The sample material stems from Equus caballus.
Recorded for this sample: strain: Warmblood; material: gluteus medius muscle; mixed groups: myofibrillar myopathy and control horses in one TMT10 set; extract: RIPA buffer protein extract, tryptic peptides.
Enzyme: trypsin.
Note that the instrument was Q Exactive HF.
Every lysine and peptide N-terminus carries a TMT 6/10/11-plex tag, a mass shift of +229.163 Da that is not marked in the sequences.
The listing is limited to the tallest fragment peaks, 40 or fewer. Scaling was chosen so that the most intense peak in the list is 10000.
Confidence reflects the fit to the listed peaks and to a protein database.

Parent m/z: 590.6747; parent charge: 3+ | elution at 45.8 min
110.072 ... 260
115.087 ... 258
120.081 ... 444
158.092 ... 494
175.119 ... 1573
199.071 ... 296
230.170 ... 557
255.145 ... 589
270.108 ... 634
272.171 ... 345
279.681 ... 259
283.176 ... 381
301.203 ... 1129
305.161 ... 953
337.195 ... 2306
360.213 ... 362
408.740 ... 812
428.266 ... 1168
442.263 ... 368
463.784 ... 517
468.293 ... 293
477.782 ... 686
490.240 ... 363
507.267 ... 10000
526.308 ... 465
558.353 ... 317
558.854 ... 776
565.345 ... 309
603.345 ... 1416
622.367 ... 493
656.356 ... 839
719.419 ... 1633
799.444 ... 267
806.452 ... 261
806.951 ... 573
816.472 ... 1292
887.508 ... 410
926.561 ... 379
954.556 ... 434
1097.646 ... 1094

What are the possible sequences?
TARDPIAPPGPPVPR, confident

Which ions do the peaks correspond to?
158.092 → y1-NH3
175.119 → y1
230.170 → tag ion
255.145 → y2-NH3
272.171 → y2
279.681 → b3 2+
283.176 → y5 2+
337.195 → b4 2+
360.213 → y7 2+
408.740 → y8 2+
442.263 → b6 2+
468.293 → y4
477.782 → b7 2+
526.308 → b8 2+
558.353 → b3
565.345 → y5
603.345 → b10 2+
622.367 → y6
656.356 → b4-NH3
719.419 → y7
799.444 → y8-NH3
816.472 → y8
887.508 → y9
926.561 → a7
954.556 → b7
1097.646 → y11

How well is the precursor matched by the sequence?
The calculated m/z equals 590.6790; accordingly, the error equals -7.2 ppm.